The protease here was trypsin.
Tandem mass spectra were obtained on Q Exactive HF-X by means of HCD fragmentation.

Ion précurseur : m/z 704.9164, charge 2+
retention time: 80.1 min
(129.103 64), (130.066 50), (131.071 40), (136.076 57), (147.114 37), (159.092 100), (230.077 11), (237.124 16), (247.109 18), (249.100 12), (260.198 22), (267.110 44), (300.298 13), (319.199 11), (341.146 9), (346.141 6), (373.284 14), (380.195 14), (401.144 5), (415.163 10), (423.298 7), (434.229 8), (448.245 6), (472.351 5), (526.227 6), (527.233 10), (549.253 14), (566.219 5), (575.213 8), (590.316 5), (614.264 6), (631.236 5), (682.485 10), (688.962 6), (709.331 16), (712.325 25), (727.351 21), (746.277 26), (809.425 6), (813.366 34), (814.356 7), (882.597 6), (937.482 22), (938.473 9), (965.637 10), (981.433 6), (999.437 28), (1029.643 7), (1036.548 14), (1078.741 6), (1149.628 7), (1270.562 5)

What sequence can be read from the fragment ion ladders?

The precursor ion at m/z 704.9164 carries charge 2+, so its neutral mass is 1407.818 Da.

y series, read from the C-terminus, beginning at water plus a proton (19.018):
y1 147.114: +128.096 = K
y2 260.198: +113.084 = L/I
y3 373.284: +113.086 = L/I
y4 472.351: +99.067 = V
y6 682.485: +210.134 = possibly L/I + P (order not shown)
y8 882.597: +200.112 = possibly L/I + S, or T + V (order not shown)
y9 1029.643: +147.046 = M(+15.99)
Final y -> MH+: 379.18 = unidentified residues

We read the b series from the N-terminus, starting from a proton (1.007):
b2 267.110: +266.103 = possibly E + H (order not shown)
b3 380.195: +113.085 = L/I
b4 527.233: +147.038 = M(+15.99)
b5 614.264: +87.031 = S
b6 727.351: +113.087 = L/I
b8 937.482: +210.131 = possibly L/I + P (order not shown)
b9 1036.548: +99.066 = V
b10 1149.628: +113.080 = L/I
Interval from the last b ion to the full peptide (MH+ less H2O): 241.19 = possibly K + L/I (order not shown)

The steps fix {266.103}LM(ox)SL{210.131}VLLK, where a mass stands for residues that they leave open. Read L as L or I.

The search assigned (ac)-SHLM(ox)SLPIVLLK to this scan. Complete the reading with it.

The gap of 266.103 is (ac)-SH, calculated 266.102.
The gap of 210.131 is PI, calculated 210.137.
Its calculated mass is 1407.816 Da, and the precursor gives 1407.818.

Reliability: 0.99
Matched peaks: 147.11: y1; 260.20: y2; 373.28: y3; 472.35: y4; 682.49: y6; 882.60: y8; 1029.64: y9; 267.11: b2; 380.20: b3; 527.23: b4; 614.26: b5; 727.35: b6; 937.48: b8; 1036.55: b9; 1149.63: b10; 129.10: y1-H2O; 249.10: b2-H2O; 709.33: b6-H2O; 423.30: internal LPIV